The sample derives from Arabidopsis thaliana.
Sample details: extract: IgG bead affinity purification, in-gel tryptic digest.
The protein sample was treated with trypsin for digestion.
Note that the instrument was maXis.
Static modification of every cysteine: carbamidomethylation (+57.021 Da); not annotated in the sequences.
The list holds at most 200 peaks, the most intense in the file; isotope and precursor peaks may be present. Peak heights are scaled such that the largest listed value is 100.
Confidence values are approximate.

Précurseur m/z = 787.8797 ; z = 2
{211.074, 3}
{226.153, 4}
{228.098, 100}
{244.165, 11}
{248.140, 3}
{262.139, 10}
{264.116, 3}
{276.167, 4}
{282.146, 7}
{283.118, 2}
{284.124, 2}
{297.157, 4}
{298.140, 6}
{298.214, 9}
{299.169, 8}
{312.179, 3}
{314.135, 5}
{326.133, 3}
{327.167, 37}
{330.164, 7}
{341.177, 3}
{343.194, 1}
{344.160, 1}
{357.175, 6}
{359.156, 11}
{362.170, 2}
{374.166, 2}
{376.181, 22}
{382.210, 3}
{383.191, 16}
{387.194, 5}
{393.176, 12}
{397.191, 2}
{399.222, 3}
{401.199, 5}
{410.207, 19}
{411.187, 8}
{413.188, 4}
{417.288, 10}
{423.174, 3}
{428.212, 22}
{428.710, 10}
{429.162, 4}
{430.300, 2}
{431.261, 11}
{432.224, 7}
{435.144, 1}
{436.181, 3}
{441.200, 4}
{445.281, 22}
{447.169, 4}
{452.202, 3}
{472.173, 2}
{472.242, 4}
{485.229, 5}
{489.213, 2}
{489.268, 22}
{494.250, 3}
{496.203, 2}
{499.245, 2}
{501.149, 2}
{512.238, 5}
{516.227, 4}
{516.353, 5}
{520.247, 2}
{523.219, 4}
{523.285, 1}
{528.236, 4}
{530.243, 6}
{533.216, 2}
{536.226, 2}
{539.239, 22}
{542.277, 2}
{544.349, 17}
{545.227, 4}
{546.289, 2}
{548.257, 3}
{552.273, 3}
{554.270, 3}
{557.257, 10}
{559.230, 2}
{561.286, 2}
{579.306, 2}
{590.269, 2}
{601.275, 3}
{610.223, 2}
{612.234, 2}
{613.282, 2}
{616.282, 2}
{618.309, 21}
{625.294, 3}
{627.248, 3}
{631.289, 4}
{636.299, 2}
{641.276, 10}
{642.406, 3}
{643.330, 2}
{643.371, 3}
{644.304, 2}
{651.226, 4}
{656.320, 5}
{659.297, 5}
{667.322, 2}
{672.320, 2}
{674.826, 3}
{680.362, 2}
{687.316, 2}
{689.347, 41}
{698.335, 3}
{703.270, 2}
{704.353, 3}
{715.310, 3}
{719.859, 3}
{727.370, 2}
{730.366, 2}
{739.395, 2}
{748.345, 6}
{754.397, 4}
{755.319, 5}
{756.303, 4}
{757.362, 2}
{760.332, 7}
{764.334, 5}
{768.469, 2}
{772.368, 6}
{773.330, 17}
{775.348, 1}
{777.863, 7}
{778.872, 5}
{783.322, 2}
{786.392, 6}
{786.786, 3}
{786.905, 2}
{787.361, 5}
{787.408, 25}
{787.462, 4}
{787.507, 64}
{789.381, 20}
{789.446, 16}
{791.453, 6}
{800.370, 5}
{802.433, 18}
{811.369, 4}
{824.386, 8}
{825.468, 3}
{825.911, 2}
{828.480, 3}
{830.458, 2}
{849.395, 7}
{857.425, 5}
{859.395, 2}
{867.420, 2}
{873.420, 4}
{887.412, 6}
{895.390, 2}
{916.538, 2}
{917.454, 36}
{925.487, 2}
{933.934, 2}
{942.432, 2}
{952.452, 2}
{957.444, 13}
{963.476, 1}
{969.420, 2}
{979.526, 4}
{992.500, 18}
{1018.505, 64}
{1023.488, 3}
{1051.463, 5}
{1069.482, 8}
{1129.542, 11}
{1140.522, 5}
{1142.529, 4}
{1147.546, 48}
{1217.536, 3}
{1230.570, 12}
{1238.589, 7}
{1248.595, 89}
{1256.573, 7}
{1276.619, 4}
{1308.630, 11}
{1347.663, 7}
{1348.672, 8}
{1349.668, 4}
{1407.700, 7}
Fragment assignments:
ion	m/z
b2	228.098
y11	1248.595
y9	1018.505
y10	1147.546
y6	689.347
b3	327.167
y8	917.454
y3	376.181
b4	428.212
y4	489.268
y5	618.309
b4-H2O	410.207
y7	802.433
b7	773.330
b9	957.444
y10-H2O	1129.542
y3-NH3	359.156
b6-NH3	641.276
y2	262.139
b5	557.257
b4-NH3	411.187
y12 13C	1348.672
a3	299.169
y12	1347.663
internal VTE	330.164
internal EIN	357.175
internal TDIA	401.199
b7-H2O	755.319
b7-NH3	756.303
y12 13C2	1349.668
y4-NH3	472.242
internal TETD	447.169
y5-NH3	601.275
b2-NH3	211.074
y6-NH3	672.320
y11-NH3 2+	616.282
Match: (+26)-SNVTETDIAEINDK
Certainty: fairly high, 85%
PTMs: an acetaldehyde adduct on the N-terminus
Precursor error: -1.5 ppm
Matched intensity: 48%
Bond coverage: 11 of 13
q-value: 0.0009
Observed mass: 1573.745 Da
Order not shown by the fragments: S1-N2, D13-K14